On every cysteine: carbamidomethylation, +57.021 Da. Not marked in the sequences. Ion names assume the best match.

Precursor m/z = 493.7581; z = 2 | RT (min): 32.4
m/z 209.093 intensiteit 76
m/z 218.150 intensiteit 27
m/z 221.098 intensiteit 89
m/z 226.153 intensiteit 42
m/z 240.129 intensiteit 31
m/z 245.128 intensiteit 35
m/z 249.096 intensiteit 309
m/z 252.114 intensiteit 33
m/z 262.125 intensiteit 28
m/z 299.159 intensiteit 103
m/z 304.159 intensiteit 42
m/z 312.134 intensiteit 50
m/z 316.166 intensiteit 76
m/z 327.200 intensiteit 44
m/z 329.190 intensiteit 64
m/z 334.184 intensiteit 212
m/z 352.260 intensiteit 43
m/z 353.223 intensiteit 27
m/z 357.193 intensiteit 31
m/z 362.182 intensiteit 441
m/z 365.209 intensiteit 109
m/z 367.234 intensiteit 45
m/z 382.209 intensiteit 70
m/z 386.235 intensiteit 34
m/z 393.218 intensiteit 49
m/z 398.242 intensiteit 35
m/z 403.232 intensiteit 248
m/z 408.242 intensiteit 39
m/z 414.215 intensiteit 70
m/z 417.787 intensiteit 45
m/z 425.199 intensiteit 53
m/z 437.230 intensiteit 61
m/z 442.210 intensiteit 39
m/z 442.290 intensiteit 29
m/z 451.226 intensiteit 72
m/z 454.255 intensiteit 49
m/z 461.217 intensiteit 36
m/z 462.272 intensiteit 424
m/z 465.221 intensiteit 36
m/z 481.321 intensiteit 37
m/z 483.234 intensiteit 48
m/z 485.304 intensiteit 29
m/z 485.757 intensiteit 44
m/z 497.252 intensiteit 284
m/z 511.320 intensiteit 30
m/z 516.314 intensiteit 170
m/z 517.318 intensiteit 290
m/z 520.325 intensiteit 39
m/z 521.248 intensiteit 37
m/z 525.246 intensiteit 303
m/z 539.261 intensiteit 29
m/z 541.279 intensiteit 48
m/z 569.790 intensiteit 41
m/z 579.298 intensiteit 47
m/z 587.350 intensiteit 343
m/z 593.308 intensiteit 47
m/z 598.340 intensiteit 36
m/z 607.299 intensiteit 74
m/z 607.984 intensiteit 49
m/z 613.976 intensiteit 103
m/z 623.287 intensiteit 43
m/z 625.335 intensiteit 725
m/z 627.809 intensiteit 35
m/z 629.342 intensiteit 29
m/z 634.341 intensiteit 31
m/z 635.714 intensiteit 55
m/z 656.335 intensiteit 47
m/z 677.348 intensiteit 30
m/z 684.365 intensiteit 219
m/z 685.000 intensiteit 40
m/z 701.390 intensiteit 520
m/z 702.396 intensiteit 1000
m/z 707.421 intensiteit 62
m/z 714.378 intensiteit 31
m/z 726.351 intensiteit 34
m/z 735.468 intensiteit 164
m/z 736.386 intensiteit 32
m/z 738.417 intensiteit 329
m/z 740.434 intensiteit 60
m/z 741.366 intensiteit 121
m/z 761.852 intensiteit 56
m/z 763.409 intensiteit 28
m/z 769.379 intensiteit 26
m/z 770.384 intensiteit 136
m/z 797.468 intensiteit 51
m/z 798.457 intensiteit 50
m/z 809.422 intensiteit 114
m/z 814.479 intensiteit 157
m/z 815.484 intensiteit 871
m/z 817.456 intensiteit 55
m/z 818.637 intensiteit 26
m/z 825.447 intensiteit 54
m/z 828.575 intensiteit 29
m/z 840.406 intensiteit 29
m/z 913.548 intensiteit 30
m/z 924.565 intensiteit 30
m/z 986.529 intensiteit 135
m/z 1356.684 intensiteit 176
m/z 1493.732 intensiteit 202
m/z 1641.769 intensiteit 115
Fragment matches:
m/z 218.150: y2 +AK
m/z 462.272: y4 +PF
m/z 625.335: y5 +Y
m/z 738.417: y6 +I
m/z 249.096: b2 +[-17.0265]-QH
m/z 362.182: b3 +I
m/z 525.246: b4 +Y
m/z 840.406: b7 +PFA
m/z 334.184: a3
m/z 497.252: a4
m/z 316.166: internal PFA
m/z 414.215: internal HIY
Best candidate: [-17.0265]-QHIYPFAK - confident
PTMs: cyclisation to pyroglutamate on the N-terminus; Error: -0.5 ppm; Share of listed intensity explained: 28%; Order taken from the database: Q1-H2, P5-F6

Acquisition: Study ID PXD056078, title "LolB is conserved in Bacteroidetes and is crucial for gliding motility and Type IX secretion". The sample was prepared from Flavobacterium johnsoniae. Digest: trypsin. The mass spectrometer was timsTOF Pro.